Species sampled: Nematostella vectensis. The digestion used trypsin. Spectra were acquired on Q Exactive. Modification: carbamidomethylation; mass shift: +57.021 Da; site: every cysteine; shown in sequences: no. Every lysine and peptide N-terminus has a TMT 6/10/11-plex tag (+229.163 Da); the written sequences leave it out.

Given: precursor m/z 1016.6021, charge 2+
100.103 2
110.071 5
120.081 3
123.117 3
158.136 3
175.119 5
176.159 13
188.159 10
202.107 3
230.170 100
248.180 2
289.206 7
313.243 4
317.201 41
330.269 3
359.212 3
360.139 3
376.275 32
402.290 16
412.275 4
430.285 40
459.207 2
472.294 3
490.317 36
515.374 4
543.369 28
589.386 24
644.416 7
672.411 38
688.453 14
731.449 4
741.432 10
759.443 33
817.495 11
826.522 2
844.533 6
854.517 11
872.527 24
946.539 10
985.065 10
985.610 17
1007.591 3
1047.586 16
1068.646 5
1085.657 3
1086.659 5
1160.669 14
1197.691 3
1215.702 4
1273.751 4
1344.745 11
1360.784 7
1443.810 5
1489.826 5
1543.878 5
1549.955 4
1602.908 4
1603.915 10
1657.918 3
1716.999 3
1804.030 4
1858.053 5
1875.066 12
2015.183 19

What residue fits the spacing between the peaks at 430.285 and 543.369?
A gap of 113.084 fits leucine or isoleucine (L/I), residue mass 113.084.

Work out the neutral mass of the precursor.
(m/z − 1.00728) × 2 = 2031.190 Da.

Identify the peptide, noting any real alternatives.
SILESILTEEVVNK
Est. probability: 0.99

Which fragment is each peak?
230.170 = whole tag, 317.201 = b1, 430.285 = b2, 672.411 = b4, 490.317 = y2, 759.443 = b5, 376.275 = y1, 543.369 = b3, 589.386 = y3, 872.527 = b6, 985.610 = b7, 1047.586 = y7, 402.290 = a2, 1160.669 = y8, 688.453 = y4, 1344.745 = b10, 854.517 = b6-18, 817.495 = y5, 741.432 = b5-18, 946.539 = y6, 1360.784 = y10, 289.206 = a1, 644.416 = a4, 844.533 = a6, 1086.659 = b8, 1443.810 = b11, 1068.646 = b8-18, 1489.826 = y11, 515.374 = a3, 731.449 = a5, 1215.702 = b9, 1602.908 = y12, 1273.751 = y9, 412.275 = b2-18, 360.139 = int TEE, 1007.591 = precursor-18^2, 1197.691 = b9-18, 459.207 = int TEEV

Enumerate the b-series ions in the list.
b1, b2, b3, b4, b5, b6, b7, b8, b9, b10 and b11.

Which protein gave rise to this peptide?
PX domain-containing protein kinase-like protein (NEMVEDRAFT_v1g228135, A7RJF7), residues 367 to 380.